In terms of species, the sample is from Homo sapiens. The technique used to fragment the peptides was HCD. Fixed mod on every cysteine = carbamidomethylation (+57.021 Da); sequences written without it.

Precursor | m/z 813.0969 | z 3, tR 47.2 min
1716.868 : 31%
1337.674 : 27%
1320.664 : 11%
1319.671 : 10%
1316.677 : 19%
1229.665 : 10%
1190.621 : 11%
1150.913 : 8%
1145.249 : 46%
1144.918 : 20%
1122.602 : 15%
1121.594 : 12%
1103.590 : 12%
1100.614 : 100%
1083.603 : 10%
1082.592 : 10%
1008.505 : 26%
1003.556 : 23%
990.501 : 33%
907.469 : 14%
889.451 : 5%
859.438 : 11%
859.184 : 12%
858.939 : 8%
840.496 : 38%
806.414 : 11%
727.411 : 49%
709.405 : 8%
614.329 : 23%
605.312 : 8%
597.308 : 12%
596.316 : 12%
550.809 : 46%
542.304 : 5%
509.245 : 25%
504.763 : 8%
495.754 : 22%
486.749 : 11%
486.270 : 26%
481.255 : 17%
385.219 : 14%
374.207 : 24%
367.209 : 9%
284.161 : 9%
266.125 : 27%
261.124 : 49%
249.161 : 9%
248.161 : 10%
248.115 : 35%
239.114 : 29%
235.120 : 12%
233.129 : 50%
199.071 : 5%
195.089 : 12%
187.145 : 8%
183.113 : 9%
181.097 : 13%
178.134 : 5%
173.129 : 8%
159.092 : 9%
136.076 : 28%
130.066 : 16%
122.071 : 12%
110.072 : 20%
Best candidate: GNSLHPTVTTISEPYIIQTHTK
Match confidence: 99%
Calculated monoisotopic mass: 2436.2649 Da
Cleavages seen: 15 of 21
Measured neutral mass: 2436.269 Da
Order not fixed by the main ion series: N2-H5, P6-V8, T21-K22
Marked peaks: imm. H = 110.072, imm. Y = 136.076, internal-PY-CO = 233.129, y4-NH3++ = 235.120, internal-TH = 239.114, y2 = 248.161, internal-PY = 261.124, y3-H2O = 367.209, internal-PYI = 374.207, y3 = 385.219, a5 = 481.255, y4 = 486.270, b10-H2O++ = 495.754, b10++ = 504.763, b5 = 509.245, y9-NH3++ = 542.304, y9++ = 550.809, y5-H2O = 596.316, y5-NH3 = 597.308, y5 = 614.329, y6-H2O = 709.405, y6 = 727.411, b8 = 806.414, y7 = 840.496, b9-H2O = 889.451, b9 = 907.469, b10-H2O = 990.501, y8 = 1003.556, b10 = 1008.505, y9-H2O = 1082.592, y9-NH3 = 1083.603, y9 = 1100.614, b11-H2O = 1103.590, b11 = 1121.594, b11 isotope = 1122.602, y21++ = 1190.621, y10 = 1229.665, y11 = 1316.677, b13-H2O = 1319.671, b13-NH3 = 1320.664, b13 = 1337.674